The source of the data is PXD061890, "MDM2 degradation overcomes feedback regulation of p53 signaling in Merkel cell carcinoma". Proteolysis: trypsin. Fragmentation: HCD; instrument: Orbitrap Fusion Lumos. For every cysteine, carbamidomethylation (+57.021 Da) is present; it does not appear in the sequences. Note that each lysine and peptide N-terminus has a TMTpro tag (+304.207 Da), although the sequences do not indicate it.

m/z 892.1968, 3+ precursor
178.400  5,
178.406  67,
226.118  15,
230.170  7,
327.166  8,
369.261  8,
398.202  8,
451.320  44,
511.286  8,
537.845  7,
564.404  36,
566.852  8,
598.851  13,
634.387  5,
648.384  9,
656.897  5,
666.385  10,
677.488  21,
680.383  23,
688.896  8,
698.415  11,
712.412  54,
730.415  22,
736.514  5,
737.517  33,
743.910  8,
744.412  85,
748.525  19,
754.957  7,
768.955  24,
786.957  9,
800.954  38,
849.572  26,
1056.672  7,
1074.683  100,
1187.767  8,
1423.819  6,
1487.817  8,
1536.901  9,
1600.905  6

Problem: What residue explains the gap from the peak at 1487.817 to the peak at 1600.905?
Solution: With a residue mass of 113.084, leucine or isoleucine (L/I) matches the gap of 113.088.

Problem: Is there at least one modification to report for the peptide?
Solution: Yes. Modification list: oxidation on M3.

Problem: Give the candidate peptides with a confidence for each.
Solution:
  KPM(ox)TNYQIPQTALLK - 0.99

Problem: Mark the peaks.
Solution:
int. PQ: 226.118
int. PQT: 327.166
b1^2: 369.261
int. PQTA: 398.202
y1: 451.320
int. PQTAL: 511.286
y7^2: 537.845
y2: 564.404
b5^2: 598.851
y3: 677.488
b6^2: 680.383
b1: 737.517
b7^2: 744.412
y4: 748.525
b8^2: 800.954
y5: 849.572
y7-H2O: 1056.672
y7: 1074.683
y8: 1187.767
b7-CH4SO: 1423.819
b7: 1487.817
b8-CH4SO: 1536.901
b8: 1600.905

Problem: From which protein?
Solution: Vacuolar protein sorting-associated protein 52 homolog (VPS52, Q8N1B4), residues 251 to 265.